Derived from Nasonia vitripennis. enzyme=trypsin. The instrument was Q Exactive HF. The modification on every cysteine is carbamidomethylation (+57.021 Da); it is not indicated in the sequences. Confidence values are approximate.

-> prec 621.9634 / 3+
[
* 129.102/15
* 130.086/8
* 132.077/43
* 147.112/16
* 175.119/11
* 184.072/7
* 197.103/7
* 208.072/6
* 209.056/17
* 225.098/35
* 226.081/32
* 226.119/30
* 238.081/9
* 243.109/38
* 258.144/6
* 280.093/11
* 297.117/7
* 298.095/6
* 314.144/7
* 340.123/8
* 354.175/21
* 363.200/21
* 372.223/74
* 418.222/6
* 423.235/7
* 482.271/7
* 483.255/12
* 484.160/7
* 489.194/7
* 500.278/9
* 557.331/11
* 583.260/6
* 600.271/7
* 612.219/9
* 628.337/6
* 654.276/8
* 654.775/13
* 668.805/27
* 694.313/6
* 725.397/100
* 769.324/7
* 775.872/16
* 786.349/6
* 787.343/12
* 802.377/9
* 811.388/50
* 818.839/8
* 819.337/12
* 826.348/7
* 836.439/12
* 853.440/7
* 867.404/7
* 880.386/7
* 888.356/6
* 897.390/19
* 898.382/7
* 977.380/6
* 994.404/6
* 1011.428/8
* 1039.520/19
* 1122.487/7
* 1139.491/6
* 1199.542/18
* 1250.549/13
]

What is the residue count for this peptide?
16 amino acid residues.

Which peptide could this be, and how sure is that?
NQATIHCGEQPQQPQK - secure, 99%

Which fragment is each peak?
725.397: y6
372.223: y3
811.388: y14++
243.109: b2
225.098: b2-H2O
226.081: b2-NH3
226.119: int. QP
668.805: y11++
363.200: y6++
354.175: int. QPQ
1039.520: y9
1199.542: y10
775.872: y13++
147.112: y1
129.102: y1-H2O
483.255: y4-NH3
802.377: y14-H2O++
500.278: y4
1011.428: b9
130.086: y1-NH3
482.271: y4-H2O
484.160: int. HCGE
423.235: int. ATIH
600.271: y10++
314.144: b3
853.440: y7
297.117: b3-NH3
258.144: y2-NH3
628.337: y5
994.404: b9-NH3
1139.491: b10
786.349: b14-H2O++
298.095: int. HC

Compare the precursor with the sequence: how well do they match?
m/z calculated: 621.9637. Resulting error: -0.5 ppm.

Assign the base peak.
At m/z 725.397 the ion is y6, which denotes the last 6 residues (PQQPQK), charge 1+.

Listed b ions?
b2, b3, b9 and b10.

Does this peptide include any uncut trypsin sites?
No, none.